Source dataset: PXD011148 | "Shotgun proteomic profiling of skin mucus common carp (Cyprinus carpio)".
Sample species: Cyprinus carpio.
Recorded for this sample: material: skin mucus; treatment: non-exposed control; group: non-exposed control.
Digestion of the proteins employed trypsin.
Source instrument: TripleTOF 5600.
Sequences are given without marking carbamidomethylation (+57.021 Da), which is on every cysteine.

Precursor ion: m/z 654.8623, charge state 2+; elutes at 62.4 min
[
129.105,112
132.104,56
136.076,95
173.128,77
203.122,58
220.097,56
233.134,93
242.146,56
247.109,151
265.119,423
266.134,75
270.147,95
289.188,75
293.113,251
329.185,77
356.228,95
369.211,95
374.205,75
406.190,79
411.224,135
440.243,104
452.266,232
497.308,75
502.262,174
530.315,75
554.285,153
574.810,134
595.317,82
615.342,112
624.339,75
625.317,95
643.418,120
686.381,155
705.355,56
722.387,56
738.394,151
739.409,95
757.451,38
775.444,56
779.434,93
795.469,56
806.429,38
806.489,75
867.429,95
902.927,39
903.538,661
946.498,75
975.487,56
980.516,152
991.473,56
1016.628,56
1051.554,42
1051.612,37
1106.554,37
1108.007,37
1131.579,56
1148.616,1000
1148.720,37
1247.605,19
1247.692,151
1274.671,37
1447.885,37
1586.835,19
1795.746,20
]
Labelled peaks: 289.188 = y3 +AAK | 643.418 = y6 +LQI | 806.489 = y7 +Y | 903.538 = y8 +P | 452.266 = y8^2 | 1016.628 = y9 +L | 293.113 = b2 +EY | 406.190 = b3 +L | 265.119 = a2 | 136.076 = imm Y
Likeliest peptide: EYLPYLQIAAK
Estimated confidence: very high, 99%
Mods: none
Calculated monoisotopic mass: 1307.7125 Da
Explained intensity: 28%
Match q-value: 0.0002